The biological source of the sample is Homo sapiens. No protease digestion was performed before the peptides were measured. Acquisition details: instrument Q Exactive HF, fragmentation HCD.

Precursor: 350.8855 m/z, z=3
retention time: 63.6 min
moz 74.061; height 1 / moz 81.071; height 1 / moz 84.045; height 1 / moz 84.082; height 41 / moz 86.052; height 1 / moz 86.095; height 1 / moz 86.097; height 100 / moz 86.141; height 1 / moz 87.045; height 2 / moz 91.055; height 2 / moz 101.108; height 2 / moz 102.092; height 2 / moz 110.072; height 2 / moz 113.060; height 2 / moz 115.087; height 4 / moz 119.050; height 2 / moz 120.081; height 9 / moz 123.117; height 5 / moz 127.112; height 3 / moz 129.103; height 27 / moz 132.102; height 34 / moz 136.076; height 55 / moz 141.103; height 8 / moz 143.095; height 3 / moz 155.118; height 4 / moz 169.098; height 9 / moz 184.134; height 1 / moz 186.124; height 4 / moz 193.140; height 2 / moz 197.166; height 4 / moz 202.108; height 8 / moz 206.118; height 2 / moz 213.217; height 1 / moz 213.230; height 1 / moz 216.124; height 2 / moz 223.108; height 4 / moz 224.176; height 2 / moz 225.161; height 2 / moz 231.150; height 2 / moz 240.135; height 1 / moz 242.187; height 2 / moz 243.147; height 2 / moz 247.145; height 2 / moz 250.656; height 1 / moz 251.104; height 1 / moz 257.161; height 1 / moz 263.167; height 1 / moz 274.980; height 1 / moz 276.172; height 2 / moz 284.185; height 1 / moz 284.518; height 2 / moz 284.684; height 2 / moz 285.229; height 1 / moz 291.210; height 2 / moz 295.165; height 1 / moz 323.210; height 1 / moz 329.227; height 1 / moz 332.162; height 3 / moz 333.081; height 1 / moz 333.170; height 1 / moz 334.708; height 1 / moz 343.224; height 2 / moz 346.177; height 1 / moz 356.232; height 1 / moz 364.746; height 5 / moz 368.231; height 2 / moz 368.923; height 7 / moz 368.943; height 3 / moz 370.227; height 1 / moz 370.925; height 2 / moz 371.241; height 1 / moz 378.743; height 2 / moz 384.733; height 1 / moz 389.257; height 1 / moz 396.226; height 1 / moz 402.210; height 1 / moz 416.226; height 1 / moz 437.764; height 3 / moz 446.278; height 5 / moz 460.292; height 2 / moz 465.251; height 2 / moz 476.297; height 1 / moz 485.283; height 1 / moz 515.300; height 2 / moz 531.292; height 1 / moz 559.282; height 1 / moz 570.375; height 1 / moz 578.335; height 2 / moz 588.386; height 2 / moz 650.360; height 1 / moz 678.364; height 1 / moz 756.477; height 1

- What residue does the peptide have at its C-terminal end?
  Leucine or isoleucine [L/I].

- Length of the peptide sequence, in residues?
  Residues: 9.

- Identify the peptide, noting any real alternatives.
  {"KLFKAPAYI": 0.99}

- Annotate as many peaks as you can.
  {"immonium K-NH3": 84.082, "immonium L/I": 86.097, "a1": 101.108, "immonium F": 120.081, "y1": 132.102, "immonium Y": 136.076, "int(AP-CO)": 141.103, "int(AP)": 169.098, "b3-H2O^2": 186.124, "b2-H2O": 224.176, "b2-NH3": 225.161, "int(APA)": 240.135, "b2": 242.187, "int(FK)": 276.172, "y2": 295.165, "int(PAY)": 332.162, "b6-NH3^2": 334.708, "b6^2": 343.224, "int(KAPA)": 368.231, "b7-NH3^2": 370.227, "b3-H2O": 371.241, "b7^2": 378.743, "b3": 389.257, "int(LFKA)": 460.292, "b5-H2O": 570.375, "b5": 588.386, "b7": 756.477}

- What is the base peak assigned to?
  m/z: 86.097 | Ion: immonium L/I | Description: the immonium ion of leucine or isoleucine

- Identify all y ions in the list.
  y1 and y2.